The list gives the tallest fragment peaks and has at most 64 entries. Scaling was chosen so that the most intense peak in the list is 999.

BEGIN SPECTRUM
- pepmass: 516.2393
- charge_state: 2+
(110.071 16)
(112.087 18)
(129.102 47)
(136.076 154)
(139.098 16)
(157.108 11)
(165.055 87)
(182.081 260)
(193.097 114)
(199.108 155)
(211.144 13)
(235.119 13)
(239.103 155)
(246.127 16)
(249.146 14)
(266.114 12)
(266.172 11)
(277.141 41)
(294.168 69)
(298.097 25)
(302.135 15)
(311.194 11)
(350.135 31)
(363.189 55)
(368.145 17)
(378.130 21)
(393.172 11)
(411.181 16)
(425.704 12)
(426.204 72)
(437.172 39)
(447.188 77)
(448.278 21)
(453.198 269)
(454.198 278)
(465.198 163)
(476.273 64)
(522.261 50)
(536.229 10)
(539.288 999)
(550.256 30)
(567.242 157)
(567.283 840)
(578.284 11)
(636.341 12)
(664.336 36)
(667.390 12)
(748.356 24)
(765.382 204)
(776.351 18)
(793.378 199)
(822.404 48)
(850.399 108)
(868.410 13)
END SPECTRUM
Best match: RHC(+57.02)LPEGY 0.99
Mods: carbamidomethylation on C3; Elemental formula: C44H66N14O13S; Theoretical neutral mass: 1030.4654 Da; Precursor error: -1.4 ppm; Matched intensity: 77%; Observed mass: 1030.464 Da; Order taken from the database: R1-H2
Ions assigned:
m/z 539.29: a_4
m/z 567.28: b_4
m/z 454.20: b_3
m/z 182.08: y_1
m/z 765.38: a_6
m/z 793.38: b_6
m/z 465.20: y_4
m/z 239.10: y_2
m/z 136.08: Y immonium
m/z 850.40: b_7
m/z 447.19: y_4-H2O
m/z 426.20: a_3
m/z 294.17: b_2
m/z 822.40: a_7
m/z 277.14: b_2-NH3
m/z 437.17: b_3-NH3
m/z 664.34: b_5
m/z 350.14: y_3-H2O
m/z 550.26: b_4-NH3
m/z 298.10: HC(+57.02) internal
m/z 112.09: R-NH3 immonium
m/z 776.35: b_6-NH3
m/z 368.15: y_3
m/z 411.18: HC(+57.02)L internal
m/z 110.07: H immonium
m/z 211.14: LP internal
m/z 636.34: a_5
m/z 425.70: b_7²⁺
m/z 578.28: y_5
m/z 266.17: a_2

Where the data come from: The sample derives from Caenorhabditis elegans. Recorded for this sample: strain: syp-4::ha(ie29); gfp::cosa-1(meIs8); genotype: HA-tagged SYP-4, GFP-tagged COSA-1; material: meiotic nuclei from germline; time: young adult (48 hours after L1); medium: peptone-enriched nematode growth medium with E. coli OP50; treatment: bait: anti-HA antibody (SYP-4::HA); extract: anti-HA immunoprecipitation, in-gel digestion. Cleavage enzyme: chymotrypsin.